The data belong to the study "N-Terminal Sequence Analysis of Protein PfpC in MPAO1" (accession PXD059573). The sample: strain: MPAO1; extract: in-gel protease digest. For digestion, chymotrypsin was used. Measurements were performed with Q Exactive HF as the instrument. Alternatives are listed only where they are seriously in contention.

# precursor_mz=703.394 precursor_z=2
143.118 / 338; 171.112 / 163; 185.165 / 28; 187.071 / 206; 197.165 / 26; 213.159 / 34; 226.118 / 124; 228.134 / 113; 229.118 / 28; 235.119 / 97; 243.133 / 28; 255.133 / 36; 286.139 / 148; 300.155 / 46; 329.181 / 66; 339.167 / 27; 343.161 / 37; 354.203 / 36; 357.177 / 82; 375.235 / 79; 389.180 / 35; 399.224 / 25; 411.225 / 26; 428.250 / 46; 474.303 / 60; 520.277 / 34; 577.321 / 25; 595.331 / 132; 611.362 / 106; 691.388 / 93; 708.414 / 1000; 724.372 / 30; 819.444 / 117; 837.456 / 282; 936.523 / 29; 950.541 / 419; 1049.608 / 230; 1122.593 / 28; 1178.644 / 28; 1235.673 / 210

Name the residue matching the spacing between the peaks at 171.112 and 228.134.
Peak-to-peak difference 57.022; matches glycine (G), residue mass 57.021.

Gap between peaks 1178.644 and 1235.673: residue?
The observed gap, 57.029, agrees with the residue mass of glycine (G), 57.021.

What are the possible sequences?
GIGEVLEPHVSRL - high

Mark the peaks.
a2+ = 143.118; b2+ = 171.112; internal-VL-CO = 185.165; internal-GE = 187.071; internal-VL = 213.159; b3+ = 228.134; internal-EV = 229.118; internal-PH = 235.119; internal-LE = 243.133; internal-GEV = 286.139; internal-IGE = 300.155; a4+ = 329.181; b4-H2O+ = 339.167; b4+ = 357.177; y3+ = 375.235; internal-IGEV = 399.224; y4+ = 474.303; internal-PHVSR = 577.321; y5+ = 611.362; y6-NH3+ = 691.388; y6+ = 708.414; y7-H2O+ = 819.444; y7+ = 837.456; y8+ = 950.541; y9+ = 1049.608; y10+ = 1178.644; y11+ = 1235.673

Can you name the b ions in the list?
b2, b3 and b4.

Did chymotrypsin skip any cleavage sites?
1, C-terminal to L6.

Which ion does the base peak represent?
The signal at m/z 708.414 is annotated y6+: the last 6 residues (PHVSRL), charge 1+.

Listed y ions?
y3, y4, y5, y6, y7, y8, y9, y10 and y11.